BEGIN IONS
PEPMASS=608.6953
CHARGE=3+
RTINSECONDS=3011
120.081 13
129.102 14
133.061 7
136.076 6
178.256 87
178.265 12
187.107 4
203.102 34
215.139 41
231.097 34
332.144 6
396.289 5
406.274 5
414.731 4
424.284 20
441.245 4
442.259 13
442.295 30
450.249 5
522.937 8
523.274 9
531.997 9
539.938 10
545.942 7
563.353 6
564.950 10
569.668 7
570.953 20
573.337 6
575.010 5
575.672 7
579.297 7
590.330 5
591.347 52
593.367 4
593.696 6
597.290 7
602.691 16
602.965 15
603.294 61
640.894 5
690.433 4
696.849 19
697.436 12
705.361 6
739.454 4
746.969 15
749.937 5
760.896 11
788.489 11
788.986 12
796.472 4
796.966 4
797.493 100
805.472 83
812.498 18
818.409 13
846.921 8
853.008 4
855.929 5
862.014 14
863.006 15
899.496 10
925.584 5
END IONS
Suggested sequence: TETVLRQAIAERIKPV
Certainty: very strong
Elemental formula: C80H142N24O24
Calculated mass: 1823.0629 Da
Backbone bonds with an ion: 9 of 15
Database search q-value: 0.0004
Protein match: Elongation factor 2 (EEF2, P13639)
Position in protein: 139-154
Neutral mass: 1823.064 Da
Residues whose order the peaks leave open: R6-Q7, A10-K14, P15-V16
Peaks accounted for: 203.10 is a2+, 215.14 is y2+, 231.10 is b2+, 332.14 is b3+, 414.73 is b7++, 441.25 is b8-H2O++, 450.25 is b8++, 532.00 is y14+++, 575.01 is y15+++, 602.69 is prec-H2O+++, 640.89 is y11++, 697.44 is y12++, 746.97 is y13++, 788.49 is y14-H2O++, 788.99 is y14-NH3++, 796.47 is b14-H2O++, 796.97 is b14-NH3++, 797.49 is y14++, 805.47 is b14++, 812.50 is y7+, 853.01 is y15-H2O++, 862.01 is y15++, 899.50 is b8+, 925.58 is y8+

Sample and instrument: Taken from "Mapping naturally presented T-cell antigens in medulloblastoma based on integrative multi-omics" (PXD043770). Sample origin: Homo sapiens. Recorded for this sample: material: brain tumor tissue; clinical group: medulloblastoma; extract: HLA class II immunoprecipitation (Tü39 and L243). Was there a digestion step? No, the peptides were measured without protease treatment. Acquisition details: instrument Orbitrap Fusion Lumos, fragmentation HCD.